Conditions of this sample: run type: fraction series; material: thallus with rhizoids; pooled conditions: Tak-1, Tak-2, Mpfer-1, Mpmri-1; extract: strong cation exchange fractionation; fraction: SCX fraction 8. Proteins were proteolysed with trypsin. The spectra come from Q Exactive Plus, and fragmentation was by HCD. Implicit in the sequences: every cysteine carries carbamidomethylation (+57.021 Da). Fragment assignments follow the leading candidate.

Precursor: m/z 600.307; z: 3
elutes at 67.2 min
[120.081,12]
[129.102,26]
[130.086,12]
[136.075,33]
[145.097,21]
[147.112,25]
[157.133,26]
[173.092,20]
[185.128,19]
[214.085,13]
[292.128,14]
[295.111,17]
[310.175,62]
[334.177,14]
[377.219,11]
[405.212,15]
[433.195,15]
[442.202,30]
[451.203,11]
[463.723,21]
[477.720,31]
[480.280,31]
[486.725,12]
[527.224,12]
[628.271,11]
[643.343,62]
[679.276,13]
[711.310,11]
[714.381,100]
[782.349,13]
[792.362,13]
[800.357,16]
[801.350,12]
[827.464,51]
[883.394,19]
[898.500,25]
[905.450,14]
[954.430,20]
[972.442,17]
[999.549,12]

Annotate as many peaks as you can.
ion	m/z
y1 +K	147.112
y2 +Y	310.175
y4 +GI	480.280
y5 +Y	643.343
y6 +A	714.381
y7 +L	827.464
y8 +A	898.500
y9 +T	999.549
b4	527.224
b5 +T	628.271
b7 +TA	800.357
b8^2+ +T	451.203
b9 +A	972.442
b9^2+	486.725
y1-18	129.102
y1-17	130.086
b6-18	711.310
b7-18	782.349
b8-18	883.394
b8-18^2+	442.202
b9-18	954.430
b9-18^2+	477.720
int TA-28	145.097
int AL-28	157.133
int TA	173.092
int AL	185.128
int AYG	292.128
int YGI	334.177
int LAYG	405.212
imm. Y	136.075

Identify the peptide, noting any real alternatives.
LM[+15.9949]HETTATALAYGIYK
Conf.: almost certain, 99%

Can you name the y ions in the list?
y1, y2, y4, y5, y6, y7, y8 and y9.

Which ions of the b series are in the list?
b4, b5, b7, b8 and b9.

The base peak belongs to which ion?
The annotation at m/z 714.381 is y6, which stands for the last 6 residues (AYGIYK), charge 1+.

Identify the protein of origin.
Uncharacterized protein (AXG93_4003s1130, A0A176WB30), residues 170 to 185 (shared; other genes: 2).